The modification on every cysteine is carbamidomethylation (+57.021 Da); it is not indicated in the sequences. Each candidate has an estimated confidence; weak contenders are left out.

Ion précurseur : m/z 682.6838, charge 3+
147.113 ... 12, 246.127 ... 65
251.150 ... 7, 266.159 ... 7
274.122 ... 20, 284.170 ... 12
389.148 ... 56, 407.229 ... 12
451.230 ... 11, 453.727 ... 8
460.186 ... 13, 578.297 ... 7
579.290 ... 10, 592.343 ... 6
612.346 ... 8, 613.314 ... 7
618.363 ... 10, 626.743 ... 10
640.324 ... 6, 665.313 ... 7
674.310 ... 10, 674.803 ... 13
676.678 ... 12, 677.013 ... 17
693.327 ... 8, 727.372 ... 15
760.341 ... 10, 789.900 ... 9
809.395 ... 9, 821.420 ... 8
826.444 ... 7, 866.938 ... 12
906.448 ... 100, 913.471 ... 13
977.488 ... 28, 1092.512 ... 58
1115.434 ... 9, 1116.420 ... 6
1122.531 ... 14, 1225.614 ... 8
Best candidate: (+42.01)-ASLHQNKPSQSVDSVAAHK, near certain
Theoretical neutral mass: 2045.0290 Da
Protein: Insulin-degrading enzyme (A0A7M7PZX8)
Residues: 2-20
Marked peaks:
- 677.013: parent-NH3+++
- 727.372: y7
- 913.471: y9
- 147.113: y1
- 284.170: y2
- 676.678: parent-H2O+++
- 866.938: y16++
- 451.230: b4
- 579.290: b5
- 789.900: y15-NH3++
- 1225.614: y12
- 693.327: b6
- 612.346: y6
- 821.420: b7
- 578.297: y16+++
- 613.314: y12++
- 266.159: y2-H2O
- 826.444: y8
Probably mixed in: CLDAPGCGPYKK, charge 2, m/z 683.32; its peaks: b2 274.122, b3 389.148, b4 460.186, y5 592.343, y7 809.395, y8 906.448, y9 977.488, y10 1092.512

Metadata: The sample was obtained from Nasonia vitripennis. Protein cleavage by trypsin. Note that the instrument was Q Exactive HF.